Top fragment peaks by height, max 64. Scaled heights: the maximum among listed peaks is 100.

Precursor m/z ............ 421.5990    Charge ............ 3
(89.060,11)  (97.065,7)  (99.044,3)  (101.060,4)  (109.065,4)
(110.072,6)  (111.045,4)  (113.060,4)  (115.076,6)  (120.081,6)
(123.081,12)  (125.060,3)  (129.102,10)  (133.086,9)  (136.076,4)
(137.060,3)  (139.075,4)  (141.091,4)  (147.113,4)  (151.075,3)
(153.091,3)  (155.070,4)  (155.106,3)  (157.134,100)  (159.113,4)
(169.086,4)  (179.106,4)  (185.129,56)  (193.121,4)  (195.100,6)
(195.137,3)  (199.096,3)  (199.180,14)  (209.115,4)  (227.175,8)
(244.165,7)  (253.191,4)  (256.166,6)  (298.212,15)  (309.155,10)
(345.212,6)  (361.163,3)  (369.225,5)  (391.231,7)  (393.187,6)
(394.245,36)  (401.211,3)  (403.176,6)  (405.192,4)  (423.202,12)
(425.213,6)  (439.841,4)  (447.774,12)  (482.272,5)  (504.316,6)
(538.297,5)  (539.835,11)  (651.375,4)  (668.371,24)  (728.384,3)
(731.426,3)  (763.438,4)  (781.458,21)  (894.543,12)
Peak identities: 147.113 y1 +K, 244.165 y2 +P, 345.212 y3 +T, 482.272 y4 +H, 668.371 y6 +SV, 781.458 y7 +L, 391.231 y7^2, 894.543 y8 +L, 447.774 y8^2, 504.316 y9^2 +L, 539.835 y10^2 +A, 185.129 b2 +AL, 256.166 b3 +A, 129.102 y1-H2O, 157.134 a2, 199.180 int(LL-CO), 227.175 int(LL), 298.212 int(LAL), 425.213 int(SVHT), 110.072 imm. H
Top hit: ALALLLSVHTPK
Conf.: confident
Modified residues: none
Molecular formula: C59H103N15O15
Calculated mass: 1261.7758 Da
Precursor error: -0.5 ppm
Explained intensity: 58%
Cleavages seen: 9 of 11
Species: Homo sapiens
Neutral mass: 1261.775 Da

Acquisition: Species of origin: Homo sapiens. Conditions of this sample: strain: U2OS; treatment: hydroxyurea; time: 2 h; extract: His10-SUMO-2 conjugate purification (denaturing). Protein cleavage by trypsin. Peptides were fragmented with HCD.